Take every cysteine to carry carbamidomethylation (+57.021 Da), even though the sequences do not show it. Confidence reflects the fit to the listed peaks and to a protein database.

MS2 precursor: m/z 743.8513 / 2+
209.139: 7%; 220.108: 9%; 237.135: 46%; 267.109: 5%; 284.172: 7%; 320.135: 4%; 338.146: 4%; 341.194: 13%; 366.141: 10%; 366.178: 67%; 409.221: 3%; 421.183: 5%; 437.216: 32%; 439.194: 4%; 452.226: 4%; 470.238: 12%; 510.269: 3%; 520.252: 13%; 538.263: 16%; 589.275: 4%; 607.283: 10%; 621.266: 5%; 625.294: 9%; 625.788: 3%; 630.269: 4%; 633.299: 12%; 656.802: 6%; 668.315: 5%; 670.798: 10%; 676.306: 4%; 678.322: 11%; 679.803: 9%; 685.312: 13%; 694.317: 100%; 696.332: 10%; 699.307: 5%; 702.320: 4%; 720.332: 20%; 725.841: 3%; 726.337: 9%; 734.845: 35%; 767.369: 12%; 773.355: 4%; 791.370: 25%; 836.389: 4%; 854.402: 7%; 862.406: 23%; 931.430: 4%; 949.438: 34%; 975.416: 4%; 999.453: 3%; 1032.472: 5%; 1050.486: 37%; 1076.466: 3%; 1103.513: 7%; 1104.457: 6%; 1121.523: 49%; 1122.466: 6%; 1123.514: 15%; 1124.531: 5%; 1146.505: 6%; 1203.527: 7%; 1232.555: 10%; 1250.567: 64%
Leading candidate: VHEATSAASYEGHK, very high
Molecular formula: C63H95N19O23; Theoretical neutral mass: 1485.6848 Da; Explained intensity: 87%; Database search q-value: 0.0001; Residues whose order the peaks leave open: none
Fragment matches: 694.317 y13^2; 366.178 b3; 1250.567 y12; 1121.523 y11; 237.135 b2; 1050.486 y10; 734.845 precursor-H2O^2; 949.438 y9; 437.216 b4; 791.370 y7; 862.406 y8; 720.332 y6; 538.263 b5; 341.194 y3; 685.312 y13-H2O^2; 520.252 b5-H2O; 633.299 y5; 767.369 b8; 470.238 y4; 678.322 b7-H2O; 607.283 b6-H2O; 696.332 b7; 670.798 b13^2; 1232.555 y12-H2O; 625.294 b6; 284.172 y2; 854.402 b9; 1103.513 y11-H2O; 1203.527 b12; 209.139 a2; 1146.505 b11; 267.109 int(HE); 1032.472 y10-H2O; 338.146 int(HEA); 702.320 y6-H2O; 836.389 b9-H2O; 931.430 y9-H2O; 320.135 int(HEA-H2O); 439.194 int(HEAT); 452.226 y4-H2O; 773.355 y7-H2O; 510.269 a5; 409.221 a4; 625.788 y12^2; 999.453 b10-H2O

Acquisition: Origin (species): Adineta vaga. Experimental condition: material: whole animal soluble protein extract. The digest was prepared with trypsin. Run on timsTOF Pro.